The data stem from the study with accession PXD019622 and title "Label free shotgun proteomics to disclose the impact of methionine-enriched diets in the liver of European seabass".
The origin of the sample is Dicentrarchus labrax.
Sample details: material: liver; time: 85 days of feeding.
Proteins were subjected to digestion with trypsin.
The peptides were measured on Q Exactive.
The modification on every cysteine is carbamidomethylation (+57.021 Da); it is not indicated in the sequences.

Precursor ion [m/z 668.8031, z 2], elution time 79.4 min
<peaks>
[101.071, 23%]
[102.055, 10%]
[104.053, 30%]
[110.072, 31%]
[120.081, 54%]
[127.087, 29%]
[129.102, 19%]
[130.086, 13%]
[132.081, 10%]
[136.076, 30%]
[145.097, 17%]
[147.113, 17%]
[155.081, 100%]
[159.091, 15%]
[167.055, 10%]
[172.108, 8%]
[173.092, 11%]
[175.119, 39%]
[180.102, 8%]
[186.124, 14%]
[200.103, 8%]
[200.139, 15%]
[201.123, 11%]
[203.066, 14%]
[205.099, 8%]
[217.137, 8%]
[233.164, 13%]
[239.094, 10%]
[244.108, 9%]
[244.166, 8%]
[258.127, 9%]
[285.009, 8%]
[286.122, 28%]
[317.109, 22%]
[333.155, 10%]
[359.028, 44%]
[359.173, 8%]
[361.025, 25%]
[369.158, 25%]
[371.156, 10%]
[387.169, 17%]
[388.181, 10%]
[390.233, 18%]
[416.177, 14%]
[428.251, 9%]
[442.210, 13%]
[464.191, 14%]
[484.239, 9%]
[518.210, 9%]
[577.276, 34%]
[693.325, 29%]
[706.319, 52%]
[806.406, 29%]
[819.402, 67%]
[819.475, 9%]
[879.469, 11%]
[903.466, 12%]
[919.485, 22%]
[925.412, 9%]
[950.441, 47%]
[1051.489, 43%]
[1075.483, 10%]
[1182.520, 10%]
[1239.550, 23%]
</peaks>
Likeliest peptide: PGMTMIEICER
Probability correct: 0.90
Monoisotopic mass: 1335.5985 Da; Mass error: -5.1 ppm; Bonds covered: 9 of 10; Source protein: Methionine aminopeptidase 2 (METAP2, A0A8C4IL19); Measured neutral mass: 1335.592 Da; Residues the ladder does not order: C9-E10
Annotated peaks:
* 155.08 = b2
* 819.40 = y6
* 706.32 = y5
* 950.44 = y7
* 1051.49 = y8
* 175.12 = y1
* 577.28 = y4
* 104.05 = imm(M)
* 127.09 = a2
* 286.12 = b3
* 369.16 = b4-18
* 1239.55 = y10
* 387.17 = b4
* 464.19 = y3
* 1182.52 = y9
* 102.06 = imm(E)
* 518.21 = b5
* 258.13 = a3
* 359.17 = a4